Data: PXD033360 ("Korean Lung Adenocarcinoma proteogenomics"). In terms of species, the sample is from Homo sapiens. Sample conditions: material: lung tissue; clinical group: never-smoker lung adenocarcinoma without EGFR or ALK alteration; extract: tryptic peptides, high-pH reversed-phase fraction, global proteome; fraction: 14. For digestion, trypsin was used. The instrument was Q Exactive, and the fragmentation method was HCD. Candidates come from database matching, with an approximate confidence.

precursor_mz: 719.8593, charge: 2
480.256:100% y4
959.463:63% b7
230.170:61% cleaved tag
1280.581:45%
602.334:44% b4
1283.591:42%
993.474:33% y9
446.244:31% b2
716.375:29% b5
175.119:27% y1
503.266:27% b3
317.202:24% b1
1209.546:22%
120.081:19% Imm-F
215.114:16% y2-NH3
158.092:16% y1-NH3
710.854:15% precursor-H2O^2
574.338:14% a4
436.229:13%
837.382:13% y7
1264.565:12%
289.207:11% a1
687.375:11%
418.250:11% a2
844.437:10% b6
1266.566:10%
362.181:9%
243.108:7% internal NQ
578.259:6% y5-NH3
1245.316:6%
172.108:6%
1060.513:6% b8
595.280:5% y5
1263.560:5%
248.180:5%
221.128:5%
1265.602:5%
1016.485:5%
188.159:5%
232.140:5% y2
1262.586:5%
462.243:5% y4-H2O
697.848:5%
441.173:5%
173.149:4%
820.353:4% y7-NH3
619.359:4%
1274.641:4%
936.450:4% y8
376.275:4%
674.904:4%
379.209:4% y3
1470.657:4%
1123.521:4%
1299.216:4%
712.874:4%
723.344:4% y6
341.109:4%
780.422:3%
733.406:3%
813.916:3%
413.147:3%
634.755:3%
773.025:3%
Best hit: [TMT6plex]-SEGVNQDTFGR
Est. probability: 0.99
Elemental formula: C57[13C]4H96N17[15N]O22; Theoretical neutral mass: 1437.7051 Da; Share of listed intensity explained: 69%; Bonds covered: 10 of 10; Source protein: Collagen alpha-3(VI) chain (COL6A3, P12111); Location: 2410-2420; Protein's organism: Homo sapiens; Measured neutral mass: 1437.704 Da